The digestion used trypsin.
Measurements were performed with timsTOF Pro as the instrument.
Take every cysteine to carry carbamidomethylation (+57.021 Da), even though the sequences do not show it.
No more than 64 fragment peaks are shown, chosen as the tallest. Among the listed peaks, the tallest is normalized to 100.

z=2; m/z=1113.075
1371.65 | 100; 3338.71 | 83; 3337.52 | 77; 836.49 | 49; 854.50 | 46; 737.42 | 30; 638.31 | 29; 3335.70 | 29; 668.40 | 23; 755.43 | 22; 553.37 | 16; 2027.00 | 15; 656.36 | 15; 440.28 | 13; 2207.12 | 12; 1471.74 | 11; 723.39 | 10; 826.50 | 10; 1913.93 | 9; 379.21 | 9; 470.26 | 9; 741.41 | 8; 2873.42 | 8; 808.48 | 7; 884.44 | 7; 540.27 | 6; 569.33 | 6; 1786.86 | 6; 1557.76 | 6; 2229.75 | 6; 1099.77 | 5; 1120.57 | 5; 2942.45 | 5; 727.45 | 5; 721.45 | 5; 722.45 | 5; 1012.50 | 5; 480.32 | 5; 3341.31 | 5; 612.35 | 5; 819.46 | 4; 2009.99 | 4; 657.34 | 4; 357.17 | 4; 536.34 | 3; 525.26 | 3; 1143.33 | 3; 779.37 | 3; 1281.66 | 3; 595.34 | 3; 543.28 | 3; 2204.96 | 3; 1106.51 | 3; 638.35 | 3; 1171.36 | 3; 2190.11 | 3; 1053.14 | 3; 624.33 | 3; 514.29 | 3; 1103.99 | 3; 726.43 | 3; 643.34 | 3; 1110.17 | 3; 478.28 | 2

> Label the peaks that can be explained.
int(QLD) = 357.17 | y3 = 379.21 | b4 = 440.28 | int(LQLD) = 470.26 | y4 = 478.28 | b5-NH3 = 536.34 | b5 = 553.37 | y5 = 638.31 | b6 = 668.40 | b7-H2O = 737.42 | b7 = 755.43 | a8 = 826.50 | b8-H2O = 836.49 | b8 = 854.50 | y7 = 884.44 | y8 = 1012.50 | y11 = 1371.65 | b13-NH3 = 1471.74 | y13 = 1557.76 | y16 = 1913.93 | y17-NH3 = 2009.99 | y17 = 2027.00

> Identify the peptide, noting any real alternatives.
1) VVLQLDSVPFDQFVCVGFR, 0.99

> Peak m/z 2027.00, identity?
The ion y17 gives the peak at m/z 2027.00; it corresponds to the last 17 residues (LQLDSVPFDQFVCVGFR), charge 1+.

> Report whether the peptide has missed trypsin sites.
There are none.

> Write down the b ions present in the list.
b4, b5, b6, b7 and b8.

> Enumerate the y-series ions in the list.
y3, y4, y5, y7, y8, y11, y13, y16 and y17.